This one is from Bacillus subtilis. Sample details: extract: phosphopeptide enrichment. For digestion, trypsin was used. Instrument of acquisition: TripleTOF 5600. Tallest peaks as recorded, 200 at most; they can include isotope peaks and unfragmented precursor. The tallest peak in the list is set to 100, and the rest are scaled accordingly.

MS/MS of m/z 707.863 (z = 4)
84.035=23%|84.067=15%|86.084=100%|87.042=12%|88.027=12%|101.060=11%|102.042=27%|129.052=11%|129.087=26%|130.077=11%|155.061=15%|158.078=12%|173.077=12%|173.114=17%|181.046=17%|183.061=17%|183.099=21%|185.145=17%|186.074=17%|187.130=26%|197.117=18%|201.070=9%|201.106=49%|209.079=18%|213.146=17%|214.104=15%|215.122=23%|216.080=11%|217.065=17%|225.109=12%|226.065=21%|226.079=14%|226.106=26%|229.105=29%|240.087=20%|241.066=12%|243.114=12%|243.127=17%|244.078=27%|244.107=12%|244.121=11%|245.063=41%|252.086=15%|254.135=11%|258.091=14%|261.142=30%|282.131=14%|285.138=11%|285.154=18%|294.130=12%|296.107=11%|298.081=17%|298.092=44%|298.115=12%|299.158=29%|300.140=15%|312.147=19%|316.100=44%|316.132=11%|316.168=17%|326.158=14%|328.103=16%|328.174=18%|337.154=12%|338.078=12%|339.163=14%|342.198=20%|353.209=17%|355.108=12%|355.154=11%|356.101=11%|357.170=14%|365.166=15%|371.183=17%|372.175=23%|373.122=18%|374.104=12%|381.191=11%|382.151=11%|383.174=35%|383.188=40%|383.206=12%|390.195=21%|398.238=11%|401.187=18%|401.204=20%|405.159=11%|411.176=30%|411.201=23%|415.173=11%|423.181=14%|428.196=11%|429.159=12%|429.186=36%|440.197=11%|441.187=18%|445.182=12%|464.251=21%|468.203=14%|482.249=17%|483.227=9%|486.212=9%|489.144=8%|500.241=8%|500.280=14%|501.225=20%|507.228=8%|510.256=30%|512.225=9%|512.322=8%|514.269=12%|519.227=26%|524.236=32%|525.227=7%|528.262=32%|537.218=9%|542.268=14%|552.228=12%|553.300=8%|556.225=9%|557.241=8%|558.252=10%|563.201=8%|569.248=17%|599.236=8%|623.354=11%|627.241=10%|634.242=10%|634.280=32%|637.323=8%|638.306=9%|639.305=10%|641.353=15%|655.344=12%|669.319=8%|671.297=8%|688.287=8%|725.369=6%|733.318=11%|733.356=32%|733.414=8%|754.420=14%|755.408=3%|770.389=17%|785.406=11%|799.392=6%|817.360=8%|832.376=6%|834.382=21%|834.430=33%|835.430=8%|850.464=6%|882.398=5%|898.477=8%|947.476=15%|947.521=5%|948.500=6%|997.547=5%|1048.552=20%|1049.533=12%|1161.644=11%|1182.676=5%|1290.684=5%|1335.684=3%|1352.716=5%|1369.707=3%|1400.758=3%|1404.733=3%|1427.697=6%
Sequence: EADIVIEQVNAIENELTITVDEENK
Confidence: 0.90
PTMs: none
Molecular formula: C120H198N30O48
Intensity explained: 8%
Bonds covered: 7 of 24
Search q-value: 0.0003
Protein: Phosphoglucomutase (pgcA, P18159)
Protein positions: 169-193
Order not fixed by the main ion series: E1-V5, Q8-T17, T19-V20, D21-E22, E23-K25
Interpreted peaks:
* 528.26 = b5+
* 634.28 = y5+
* 510.26 = b5-H2O+
* 390.20 = y3+
* 834.38 = y7+
* 501.23 = y4-H2O+
* 770.39 = b7+
* 641.35 = b6+
* 947.48 = y8+
* 817.36 = y7-NH3+